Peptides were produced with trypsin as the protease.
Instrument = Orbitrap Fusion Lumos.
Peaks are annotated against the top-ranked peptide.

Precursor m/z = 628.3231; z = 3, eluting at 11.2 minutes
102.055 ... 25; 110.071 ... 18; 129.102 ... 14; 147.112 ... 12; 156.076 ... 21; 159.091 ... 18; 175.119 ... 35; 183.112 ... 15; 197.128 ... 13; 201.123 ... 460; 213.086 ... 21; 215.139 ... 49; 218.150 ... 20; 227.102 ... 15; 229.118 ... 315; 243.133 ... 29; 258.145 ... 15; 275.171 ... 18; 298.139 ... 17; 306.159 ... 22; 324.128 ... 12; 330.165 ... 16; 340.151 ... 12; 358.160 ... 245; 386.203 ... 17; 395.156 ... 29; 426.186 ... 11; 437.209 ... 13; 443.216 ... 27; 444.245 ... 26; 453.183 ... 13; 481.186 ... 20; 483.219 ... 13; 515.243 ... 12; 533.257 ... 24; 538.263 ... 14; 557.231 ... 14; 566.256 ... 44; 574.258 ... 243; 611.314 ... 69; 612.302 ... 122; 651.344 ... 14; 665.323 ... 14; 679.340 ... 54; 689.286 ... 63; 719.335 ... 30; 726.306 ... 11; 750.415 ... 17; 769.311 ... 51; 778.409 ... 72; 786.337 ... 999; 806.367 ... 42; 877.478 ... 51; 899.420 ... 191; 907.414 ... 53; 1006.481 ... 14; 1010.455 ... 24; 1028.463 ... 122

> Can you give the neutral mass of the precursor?
1881.947 Da, calculated as (m/z − 1.00728) × 3.

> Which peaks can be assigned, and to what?
y1 +K (147.112), y2 +Q (275.171), y4 +EE (533.257), y5 +W (719.335), y6 +S (806.367), y7 +T (907.414), y8 +V (1006.481), b2 +LE (243.133), b3 +D (358.160), b5 +AH (566.256), b6 +L (679.340), b7 +V (778.409), b8 +V (877.478), y1-H2O (129.102), y2-NH3 (258.145), y3-H2O (386.203), y4-H2O (515.243), b3-H2O (340.151), a2 (215.139), a3 (330.165), a5 (538.263), a6 (651.344), a7 (750.415), internal DAH (324.128), imm. E (102.055), imm. H (110.071), imm. W (159.091)

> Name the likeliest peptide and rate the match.
LEDAHLVVVTSWEEQK
Certainty: very high, 99%
Probable co-eluting peptide: DLELPDMHMR, charge 2, m/z 628.79; its peaks: y1 (175.119), b2 (229.118), y2 (306.159), y3 (443.216), y4 (574.258), y5 (689.286), y6 (786.337), y7 (899.420), y8 (1028.463)